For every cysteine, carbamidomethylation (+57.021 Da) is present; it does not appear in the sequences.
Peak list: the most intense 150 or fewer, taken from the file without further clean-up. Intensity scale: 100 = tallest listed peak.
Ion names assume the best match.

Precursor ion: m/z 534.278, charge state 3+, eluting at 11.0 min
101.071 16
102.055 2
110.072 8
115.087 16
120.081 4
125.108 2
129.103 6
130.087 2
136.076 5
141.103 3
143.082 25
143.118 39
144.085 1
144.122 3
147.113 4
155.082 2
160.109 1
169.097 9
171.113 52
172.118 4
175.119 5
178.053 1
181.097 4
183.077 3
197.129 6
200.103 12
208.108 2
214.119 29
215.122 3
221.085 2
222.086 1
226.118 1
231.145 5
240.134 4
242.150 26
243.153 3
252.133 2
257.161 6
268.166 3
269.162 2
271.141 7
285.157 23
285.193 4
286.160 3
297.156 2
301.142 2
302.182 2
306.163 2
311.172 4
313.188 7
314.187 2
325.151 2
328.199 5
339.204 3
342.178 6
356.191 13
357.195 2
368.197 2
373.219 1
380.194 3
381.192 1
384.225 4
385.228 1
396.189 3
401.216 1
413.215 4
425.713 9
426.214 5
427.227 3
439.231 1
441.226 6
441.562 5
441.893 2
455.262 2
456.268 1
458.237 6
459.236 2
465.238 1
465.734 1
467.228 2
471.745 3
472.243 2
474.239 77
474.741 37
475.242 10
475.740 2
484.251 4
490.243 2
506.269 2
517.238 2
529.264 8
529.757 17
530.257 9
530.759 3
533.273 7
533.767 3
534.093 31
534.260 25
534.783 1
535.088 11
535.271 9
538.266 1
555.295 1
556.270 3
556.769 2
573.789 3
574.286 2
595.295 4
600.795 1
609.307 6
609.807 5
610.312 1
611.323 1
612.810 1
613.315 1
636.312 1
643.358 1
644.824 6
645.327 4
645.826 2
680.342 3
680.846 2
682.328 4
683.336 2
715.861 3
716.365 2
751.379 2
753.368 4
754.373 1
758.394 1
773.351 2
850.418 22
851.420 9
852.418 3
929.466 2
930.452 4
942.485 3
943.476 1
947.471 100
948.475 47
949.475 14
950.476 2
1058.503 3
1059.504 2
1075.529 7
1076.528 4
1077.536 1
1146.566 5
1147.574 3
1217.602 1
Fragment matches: 175.119 y1 +R, 401.216 y3 +PE, 458.237 y4 +G, 595.295 y5 +H, 682.328 y6 +S, 753.368 y7 +A, 850.418 y8 +P, 425.713 y8 2+, 947.471 y9 +P, 474.239 y9 2+, 1075.529 y10 +Q, 538.266 y10 2+, 1146.566 y11 +A, 573.789 y11 2+, 1217.602 y12 +A, 609.307 y12 2+, 644.824 y13 2+ +A, 680.342 y14 2+ +A, 715.861 y15 2+ +A, 751.379 y16 2+ +A, 171.113 b2 +VA, 242.150 b3 +A, 313.188 b4 +A, 384.225 b5 +A, 455.262 b6 +A, 929.466 y9-H2O, 930.452 y9-NH3, 465.238 y9-H2O 2+, 1058.503 y10-NH3, 529.264 y10-H2O 2+, 529.757 y10-NH3 2+, 600.795 y12-NH3 2+, 636.312 y13-NH3 2+, 143.118 a2, 285.193 a4, 115.087 int AA-CO, 141.103 int PA-CO, 143.082 int AA, 155.082 int GP, 169.097 int PA, 200.103 int AQ, 214.119 int AAA, 226.118 int QP, 271.141 int AAQ, 285.157 int AAAA, 297.156 int AQP, 342.178 int AAAQ, 490.243 int PPASH, 101.071 imm. Q, 102.055 imm. E, 110.072 imm. H, 144.085 int AA 13C, 144.122 a2 13C, 172.118 b2 13C, 215.122 int AAA 13C, 243.153 b3 13C, 286.160 int AAAA 13C, 385.228 b5 13C, 426.214 y8 2+ 13C, 456.268 b6 13C, 459.236 y4 13C, 474.741 y9 2+ 13C, 475.242 y9 2+ 13C2, 475.740 y9 2+ 13C3, 530.257 y10-NH3 2+ 13C, 530.759 y10-NH3 2+ 13C2, 574.286 y11 2+ 13C, 609.807 y12 2+ 13C, 610.312 y12 2+ 13C2, 645.327 y13 2+ 13C, 645.826 y13 2+ 13C2, 680.846 y14 2+ 13C, 683.336 y6 13C, 716.365 y15 2+ 13C, 754.373 y7 13C, 851.420 y8 13C, 852.418 y8 13C2, 948.475 y9 13C, 949.475 y9 13C2, 950.476 y9 13C3, 1059.504 y10-NH3 13C, 1076.528 y10 13C, 1077.536 y10 13C2, 1147.574 y11 13C
Matches:
1) VAAAAAAQPPASHGPER [99%]
PTMs: none
Formula: C68H109N23O22
Intensity explained: 76%
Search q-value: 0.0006
Precursor neutral mass: 1599.812 Da
Residues whose order the peaks leave open: P15-E16

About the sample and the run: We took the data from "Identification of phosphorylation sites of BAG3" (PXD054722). Sample origin: Homo sapiens. Sample conditions: strain: HEK293; material: cells; genotype: BAG3-FLAG + empty Myc vector; extract: anti-FLAG immunoprecipitate, BAG3 gel band, trypsin digest. Proteins were proteolysed with trypsin. MS2 spectra: HCD, acquired on Q Exactive.